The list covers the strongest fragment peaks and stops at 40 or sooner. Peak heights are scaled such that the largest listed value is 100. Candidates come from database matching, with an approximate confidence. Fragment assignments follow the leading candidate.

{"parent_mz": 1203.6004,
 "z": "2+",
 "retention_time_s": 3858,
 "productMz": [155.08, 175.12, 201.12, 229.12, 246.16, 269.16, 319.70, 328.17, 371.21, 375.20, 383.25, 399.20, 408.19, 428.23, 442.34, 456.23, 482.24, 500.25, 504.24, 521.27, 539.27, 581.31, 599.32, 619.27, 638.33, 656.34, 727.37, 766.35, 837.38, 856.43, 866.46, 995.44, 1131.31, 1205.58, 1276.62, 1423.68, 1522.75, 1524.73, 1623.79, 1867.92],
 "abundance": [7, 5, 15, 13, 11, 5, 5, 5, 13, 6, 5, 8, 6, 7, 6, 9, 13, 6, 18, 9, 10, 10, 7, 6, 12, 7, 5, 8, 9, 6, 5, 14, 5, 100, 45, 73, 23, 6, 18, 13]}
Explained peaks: 175.12 = y1 +R, 246.16 = y2 +A, 375.20 = y3 +E, 504.24 = y4 +E, 619.27 = y5 +D, 837.38 = y7 +AF, 995.44 = y9 +SA, 1205.58 = y11 +PL, 1276.62 = y12 +A, 1423.68 = y13 +F, 1522.75 = y14 +V, 1623.79 = y15 +T, 1867.92 = y17 +PF, 229.12 = b2 +DL, 521.27 = b6-H2O, 201.12 = a2, 155.08 = GP internal, 399.20 = PGPF internal, 500.25 = PGPFT internal, 599.32 = PGPFTV internal
Putative peptide: DLVGPGPFTVFAPLSAAFDEEAR [near certain, 99%]
Mods: none
Elemental formula: C111H164N26O34
Calculated mass: 2405.1903 Da
Precursor error: -1.7 ppm
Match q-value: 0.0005
From protein: Stabilin-2 (STAB2, Q8WWQ8)
Protein positions: 1623-1645
Precursor neutral mass: 2405.186 Da
Residues whose order the peaks leave open: D1-L2, V3-G6, P7-F8, P13-L14, S15-A16, A17-F18

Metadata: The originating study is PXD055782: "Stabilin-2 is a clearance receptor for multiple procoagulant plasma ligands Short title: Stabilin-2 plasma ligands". This sample is of Homo sapiens origin. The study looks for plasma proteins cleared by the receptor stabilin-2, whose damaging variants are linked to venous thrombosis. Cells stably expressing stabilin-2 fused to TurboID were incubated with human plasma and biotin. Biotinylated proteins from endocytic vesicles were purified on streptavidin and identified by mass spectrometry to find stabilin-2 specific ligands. The proteins had been digested by trypsin. Measured on Q Exactive (HCD).